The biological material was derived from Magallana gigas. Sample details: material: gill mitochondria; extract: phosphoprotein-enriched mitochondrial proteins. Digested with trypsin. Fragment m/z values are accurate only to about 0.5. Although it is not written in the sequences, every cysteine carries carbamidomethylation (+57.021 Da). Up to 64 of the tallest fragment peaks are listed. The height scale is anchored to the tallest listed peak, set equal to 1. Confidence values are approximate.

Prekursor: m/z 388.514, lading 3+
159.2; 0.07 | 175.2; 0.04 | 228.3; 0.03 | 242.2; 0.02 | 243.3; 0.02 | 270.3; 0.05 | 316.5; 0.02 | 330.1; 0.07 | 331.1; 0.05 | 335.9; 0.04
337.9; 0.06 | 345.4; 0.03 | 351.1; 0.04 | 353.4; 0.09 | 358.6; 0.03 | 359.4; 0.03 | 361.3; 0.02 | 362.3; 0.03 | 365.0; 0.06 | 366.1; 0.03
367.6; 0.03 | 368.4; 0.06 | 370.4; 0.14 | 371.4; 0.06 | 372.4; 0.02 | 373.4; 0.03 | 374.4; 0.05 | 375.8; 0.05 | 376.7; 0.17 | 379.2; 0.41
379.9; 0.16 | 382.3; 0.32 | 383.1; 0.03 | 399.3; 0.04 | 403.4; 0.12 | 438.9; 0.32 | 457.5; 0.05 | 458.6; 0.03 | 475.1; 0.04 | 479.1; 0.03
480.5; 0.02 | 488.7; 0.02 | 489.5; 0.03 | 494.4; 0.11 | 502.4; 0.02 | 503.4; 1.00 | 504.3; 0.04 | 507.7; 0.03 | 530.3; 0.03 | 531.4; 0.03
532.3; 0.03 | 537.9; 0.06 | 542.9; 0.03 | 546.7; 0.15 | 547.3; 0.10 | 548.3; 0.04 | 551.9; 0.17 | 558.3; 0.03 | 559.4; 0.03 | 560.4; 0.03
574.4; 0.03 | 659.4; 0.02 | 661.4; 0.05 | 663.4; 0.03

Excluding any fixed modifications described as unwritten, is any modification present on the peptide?
None to report.

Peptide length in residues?
The peptide has 11 residues.

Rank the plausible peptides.
ASEAMAFHGSR [0.98]

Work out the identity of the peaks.
b2 at 159.2, y1 at 175.2, y7 2+ at 403.4, y8 2+ at 438.9, y9-H2O 2+ at 494.4, y9 2+ at 503.4, y10 2+ at 546.7

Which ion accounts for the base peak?
It is y9 2+ at m/z 503.4: the last 9 residues (EAMAFHGSR), charge 2+.

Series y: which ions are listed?
y1, y7, y8, y9 and y10.

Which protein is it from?
UPF0451 protein C17orf61-like protein (CGI_10002519, K1PKR2), residues 41 to 51; number of other genes with the same peptide: 1.

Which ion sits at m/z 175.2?
The ion y1 gives the peak at m/z 175.2; it corresponds to the last residue (R), charge 1+.